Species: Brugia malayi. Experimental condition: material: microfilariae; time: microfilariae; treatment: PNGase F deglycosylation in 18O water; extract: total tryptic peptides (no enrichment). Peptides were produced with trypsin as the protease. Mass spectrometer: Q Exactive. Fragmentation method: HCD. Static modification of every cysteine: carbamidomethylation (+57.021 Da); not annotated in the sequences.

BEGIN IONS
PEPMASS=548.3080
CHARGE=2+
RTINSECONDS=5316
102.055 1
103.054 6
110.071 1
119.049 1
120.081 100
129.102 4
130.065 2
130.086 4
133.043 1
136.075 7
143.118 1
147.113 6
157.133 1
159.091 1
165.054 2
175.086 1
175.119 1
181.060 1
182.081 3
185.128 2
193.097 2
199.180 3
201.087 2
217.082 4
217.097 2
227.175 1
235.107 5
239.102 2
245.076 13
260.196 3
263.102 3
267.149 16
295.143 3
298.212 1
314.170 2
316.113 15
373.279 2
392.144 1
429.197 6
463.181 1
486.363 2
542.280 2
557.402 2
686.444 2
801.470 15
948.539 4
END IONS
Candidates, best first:
1. FFDEALLIK, near certain, 99%
Mods: none
Monoisotopic mass: 1094.6012 Da
Precursor mass error: +0.2 ppm
Explained intensity: 86%
Bonds covered: 8 of 8
Protein match: BTB/POZ domain containing protein (Bm8155, A0A0K0JUX9)
Taxon: Brugia malayi
Measured neutral mass: 1094.601 Da
Peaks accounted for:
m/z 102.055: imm. E
m/z 120.081: imm. F
m/z 129.102: y1-H2O+
m/z 130.086: y1-NH3+
m/z 147.113: y1+
m/z 157.133: internal AL-CO
m/z 185.128: internal AL
m/z 199.180: internal LL-CO
m/z 201.087: internal EA
m/z 217.082: internal DE-CO
m/z 227.175: internal LL
m/z 235.107: internal FD-CO
m/z 245.076: internal DE
m/z 260.196: y2+
m/z 263.102: internal FD
m/z 267.149: a2+
m/z 295.143: b2+
m/z 298.212: internal ALL
m/z 314.170: internal EAL
m/z 316.113: internal DEA
m/z 373.279: y3+
m/z 392.144: internal FDE
m/z 429.197: internal DEAL
m/z 463.181: internal FDEA
m/z 486.363: y4+
m/z 557.402: y5+
m/z 686.444: y6+
m/z 801.470: y7+
m/z 948.539: y8+